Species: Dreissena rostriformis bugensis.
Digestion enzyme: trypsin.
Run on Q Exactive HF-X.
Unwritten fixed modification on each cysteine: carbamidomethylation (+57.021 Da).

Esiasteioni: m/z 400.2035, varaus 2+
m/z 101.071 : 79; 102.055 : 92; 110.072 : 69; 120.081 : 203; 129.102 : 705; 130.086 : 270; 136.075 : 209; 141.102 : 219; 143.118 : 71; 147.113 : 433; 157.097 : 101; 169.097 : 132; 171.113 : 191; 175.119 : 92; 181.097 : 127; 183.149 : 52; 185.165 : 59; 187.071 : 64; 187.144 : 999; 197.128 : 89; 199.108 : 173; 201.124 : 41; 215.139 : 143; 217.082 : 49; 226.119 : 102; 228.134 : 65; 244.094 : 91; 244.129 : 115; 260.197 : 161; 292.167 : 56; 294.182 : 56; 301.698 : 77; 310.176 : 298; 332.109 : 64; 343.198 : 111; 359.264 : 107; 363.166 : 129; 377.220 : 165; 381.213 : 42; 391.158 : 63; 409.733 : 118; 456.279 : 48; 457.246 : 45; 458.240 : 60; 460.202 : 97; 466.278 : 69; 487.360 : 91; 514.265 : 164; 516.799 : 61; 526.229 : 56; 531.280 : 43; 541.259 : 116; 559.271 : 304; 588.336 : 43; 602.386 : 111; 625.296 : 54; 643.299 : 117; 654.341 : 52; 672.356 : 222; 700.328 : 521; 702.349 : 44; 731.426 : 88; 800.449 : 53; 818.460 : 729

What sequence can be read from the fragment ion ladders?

From precursor m/z 400.2035 and charge 2+, the neutral mass comes to 798.392 Da.

The y ions, taken from the C-terminus, build up from water plus a proton (19.018):
y1 147.113: +128.095 = K
y2 310.176: +163.063 = Y
y3 457.246: +147.070 = F
y4 514.265: +57.019 = G
y ion 700.328: +186.063 = a gap, perhaps W, or A + D, or E + G
Spacing between the final y ion and MH+: 99.07 = V

Sequence with mass gaps: V[186.063]GFYK.

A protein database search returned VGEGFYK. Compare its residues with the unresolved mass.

Gap 186.063 -> GE (186.064)
Its calculated mass is 798.391 Da, and the precursor gives 798.392.

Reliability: 99%
Peak annotations:
m/z 102.055: immonium E
m/z 120.081: immonium F
m/z 129.102: a2
m/z 130.086: y1-NH3
m/z 136.075: immonium Y
m/z 147.113: y1
m/z 157.097: b2
m/z 244.094: internal GEG
m/z 292.167: y2-H2O
m/z 310.176: y2
m/z 391.158: internal GEGF
m/z 457.246: y3
m/z 514.265: y4
m/z 625.296: y5-H2O
m/z 700.328: y6
Likely co-fragmented peptide: APTISEDKVLK (3+), giving b2 169.097, y2 260.197, y3 359.264, y4 487.360, y5 602.386, y6 731.426, y7 818.460